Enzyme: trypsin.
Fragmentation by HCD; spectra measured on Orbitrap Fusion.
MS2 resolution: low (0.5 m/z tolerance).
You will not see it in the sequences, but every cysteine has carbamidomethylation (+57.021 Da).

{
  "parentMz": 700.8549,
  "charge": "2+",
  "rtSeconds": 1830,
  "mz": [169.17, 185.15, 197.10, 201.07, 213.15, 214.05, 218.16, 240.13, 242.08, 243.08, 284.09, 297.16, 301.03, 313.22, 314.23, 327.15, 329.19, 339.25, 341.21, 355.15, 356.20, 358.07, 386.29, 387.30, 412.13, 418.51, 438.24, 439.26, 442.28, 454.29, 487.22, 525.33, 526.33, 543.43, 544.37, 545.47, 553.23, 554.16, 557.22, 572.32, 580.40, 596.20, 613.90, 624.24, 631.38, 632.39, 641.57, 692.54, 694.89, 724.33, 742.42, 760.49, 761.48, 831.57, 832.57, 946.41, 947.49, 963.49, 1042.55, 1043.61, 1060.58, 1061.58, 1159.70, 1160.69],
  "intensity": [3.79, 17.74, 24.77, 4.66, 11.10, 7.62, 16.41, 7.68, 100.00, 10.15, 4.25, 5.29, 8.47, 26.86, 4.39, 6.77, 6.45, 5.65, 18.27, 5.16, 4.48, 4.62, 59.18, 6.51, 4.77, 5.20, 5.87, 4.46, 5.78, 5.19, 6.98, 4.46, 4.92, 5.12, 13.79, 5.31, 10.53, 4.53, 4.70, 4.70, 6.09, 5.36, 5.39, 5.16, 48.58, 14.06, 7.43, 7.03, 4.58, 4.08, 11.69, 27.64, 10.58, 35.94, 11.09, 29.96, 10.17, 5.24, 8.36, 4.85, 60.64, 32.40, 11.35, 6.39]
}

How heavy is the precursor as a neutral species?
Mass (neutral) 1399.695 Da, computed as (m/z − 1.00728) × 2.

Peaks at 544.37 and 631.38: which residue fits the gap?
The distance between the peaks is 87.01, which fits the residue mass of serine (S), 87.03.

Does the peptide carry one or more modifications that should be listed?
No reportable modification.

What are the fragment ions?
* 218.16 = y2 +AK
* 386.29 = y4 +PA
* 487.22 = y5 +T
* 544.37 = y6 +G
* 631.38 = y7 +S
* 760.49 = y8 +E
* 831.57 = y9 +A
* 946.41 = y10 +D
* 1060.58 = y11 +N
* 1159.70 = y12 +V
* 580.40 = y12²⁺
* 242.08 = b3 +GAL
* 341.21 = b4 +V
* 641.57 = b7 +NDA
* 526.33 = y6-H2O
* 1042.55 = y11-H2O
* 438.24 = b5-NH3
* 553.23 = b6-NH3
* 624.24 = b7-NH3
* 313.22 = a4
* 742.42 = y8-H2O or a8
* 387.30 = y4+i
* 545.47 = y6+i
* 554.16 = b6-NH3+i
* 632.39 = y7+i
* 761.48 = y8+i
* 832.57 = y9+i
* 947.49 = y10+i
* 1061.58 = y11+i
* 1160.69 = y12+i

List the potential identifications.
{"GALVNDAESGTPAAK": "99%"}

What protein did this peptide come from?
Probable periplasmic serine endoprotease DegP-like (TK0001_1702, A0A2N9ALS7), residues 316 to 330; the same sequence is also encoded elsewhere (other genes: 2).

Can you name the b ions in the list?
b3, b4 and b7.